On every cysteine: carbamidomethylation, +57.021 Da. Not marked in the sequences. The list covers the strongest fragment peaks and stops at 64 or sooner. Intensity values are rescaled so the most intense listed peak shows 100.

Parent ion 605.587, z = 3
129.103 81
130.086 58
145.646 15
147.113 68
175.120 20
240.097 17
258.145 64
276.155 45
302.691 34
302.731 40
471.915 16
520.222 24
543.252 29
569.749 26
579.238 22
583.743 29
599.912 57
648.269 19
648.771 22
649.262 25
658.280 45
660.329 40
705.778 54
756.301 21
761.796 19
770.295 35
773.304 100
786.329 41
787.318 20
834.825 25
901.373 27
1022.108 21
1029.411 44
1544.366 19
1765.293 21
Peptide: REEQDDQQHEDEEK (99%)
Backbone bonds with an ion: 10 of 13 | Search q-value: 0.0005 | Precursor neutral mass: 1813.739 Da
Peaks accounted for: 129.103 = y1-H2O, 130.086 = y1-NH3, 147.113 = y1, 258.145 = y2-H2O, 276.155 = y2, 520.222 = y4, 543.252 = b4, 579.238 = y9²⁺, 583.743 = b9²⁺, 599.912 = parent-NH3³⁺, 648.269 = b10²⁺, 648.771 = b10²⁺ iso1, 649.262 = y5, 658.280 = b5, 705.778 = b11²⁺, 756.301 = y12-H2O²⁺, 761.796 = b12-NH3²⁺, 770.295 = b12²⁺, 773.304 = b6, 786.329 = y6, 834.825 = b13²⁺, 901.373 = b7, 1029.411 = b8

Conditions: Species in the dataset: Caenorhabditis elegans and Homo sapiens. The enzyme used for digestion was trypsin. These are HCD spectra acquired on Q Exactive HF.